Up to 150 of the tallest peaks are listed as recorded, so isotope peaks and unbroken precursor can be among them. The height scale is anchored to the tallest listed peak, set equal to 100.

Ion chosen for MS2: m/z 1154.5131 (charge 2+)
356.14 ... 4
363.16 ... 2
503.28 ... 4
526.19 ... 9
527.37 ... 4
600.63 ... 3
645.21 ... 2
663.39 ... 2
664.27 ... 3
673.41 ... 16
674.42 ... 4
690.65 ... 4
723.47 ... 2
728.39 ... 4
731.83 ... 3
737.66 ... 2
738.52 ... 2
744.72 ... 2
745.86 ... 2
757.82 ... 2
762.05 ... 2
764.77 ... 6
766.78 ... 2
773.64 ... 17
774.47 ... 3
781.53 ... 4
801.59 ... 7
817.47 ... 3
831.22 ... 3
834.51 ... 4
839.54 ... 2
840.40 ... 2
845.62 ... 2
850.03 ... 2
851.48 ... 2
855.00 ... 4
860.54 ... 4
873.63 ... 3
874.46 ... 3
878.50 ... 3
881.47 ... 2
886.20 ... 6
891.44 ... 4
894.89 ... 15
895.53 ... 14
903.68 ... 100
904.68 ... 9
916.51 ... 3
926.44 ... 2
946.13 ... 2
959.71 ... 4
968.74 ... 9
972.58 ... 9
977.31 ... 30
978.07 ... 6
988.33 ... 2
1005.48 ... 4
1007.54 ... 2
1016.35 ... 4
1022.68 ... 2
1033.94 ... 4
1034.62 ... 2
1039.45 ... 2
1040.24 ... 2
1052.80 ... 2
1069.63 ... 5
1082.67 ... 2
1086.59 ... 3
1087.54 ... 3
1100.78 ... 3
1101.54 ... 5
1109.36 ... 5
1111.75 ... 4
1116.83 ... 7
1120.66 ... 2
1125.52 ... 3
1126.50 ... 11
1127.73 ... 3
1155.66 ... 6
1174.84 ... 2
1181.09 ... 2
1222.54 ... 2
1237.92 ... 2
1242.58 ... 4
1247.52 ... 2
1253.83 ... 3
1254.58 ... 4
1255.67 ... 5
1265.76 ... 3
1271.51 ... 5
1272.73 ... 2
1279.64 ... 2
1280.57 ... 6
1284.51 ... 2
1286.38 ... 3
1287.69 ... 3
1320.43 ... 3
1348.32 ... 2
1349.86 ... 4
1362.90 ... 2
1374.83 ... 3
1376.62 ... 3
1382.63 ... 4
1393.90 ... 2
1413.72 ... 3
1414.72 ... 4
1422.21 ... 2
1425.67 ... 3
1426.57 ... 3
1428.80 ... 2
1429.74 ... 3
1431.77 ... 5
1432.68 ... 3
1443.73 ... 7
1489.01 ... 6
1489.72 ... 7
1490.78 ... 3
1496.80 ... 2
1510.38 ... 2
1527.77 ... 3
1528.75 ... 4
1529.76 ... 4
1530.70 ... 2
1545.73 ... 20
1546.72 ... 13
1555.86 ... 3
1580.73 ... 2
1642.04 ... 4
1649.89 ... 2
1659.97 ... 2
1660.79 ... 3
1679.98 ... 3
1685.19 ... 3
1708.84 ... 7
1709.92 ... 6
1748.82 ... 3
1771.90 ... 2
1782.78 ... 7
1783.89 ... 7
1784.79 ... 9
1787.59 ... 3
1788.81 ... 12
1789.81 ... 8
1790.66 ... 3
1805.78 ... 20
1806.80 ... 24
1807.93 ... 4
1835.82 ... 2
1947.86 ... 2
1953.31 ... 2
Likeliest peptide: C[+39.9949]VLFPYGGC[+57.0215]QGNGNKFYSEK [favoured]
Neutral mass: 2307.012 Da
Matched peaks:
| m/z | ion |
|---|---|
| 363.16 | y3 |
| 526.19 | y4 |
| 673.41 | y5 |
| 801.59 | y6 |
| 972.58 | y8 |
| 1086.59 | y9 |
| 1431.77 | y12 |
| 1545.73 | y14 |
| 773.64 | y14(2+) |
| 1708.84 | y15 |
| 1805.78 | y16 |
| 903.68 | y16(2+) |
| 977.31 | y17(2+) |
| 356.14 | b3 |
| 503.28 | b4 |
| 1222.54 | b11 |
| 1782.78 | b16 |
| 1126.50 | y10-NH3 |
| 1413.72 | y12-H2O |
| 1414.72 | y12-NH3 |
| 1527.77 | y14-H2O |
| 1528.75 | y14-NH3 |
| 1788.81 | y16-NH3 |
| 1376.62 | b13-NH3 |
| 1489.72 | b14-H2O |
| 527.37 | y4+i |
| 674.42 | y5+i |
| 1087.54 | y9+i |
| 1432.68 | y12+i |
| 1490.78 | b14-H2O+i |
| 1529.76 | y14-NH3+i |
| 1546.72 | y14+i |
| 1709.92 | y15+i |
| 1783.89 | b16+i |
| 1789.81 | y16-NH3+i |
| 1806.80 | y16+i |

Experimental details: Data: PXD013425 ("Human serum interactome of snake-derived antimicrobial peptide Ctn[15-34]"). The origin of the sample is Homo sapiens. Proteins were proteolysed with trypsin. Note that the data were acquired on LTQ Orbitrap Velos with CID fragmentation. Fragment m/z values are accurate only to about 0.5.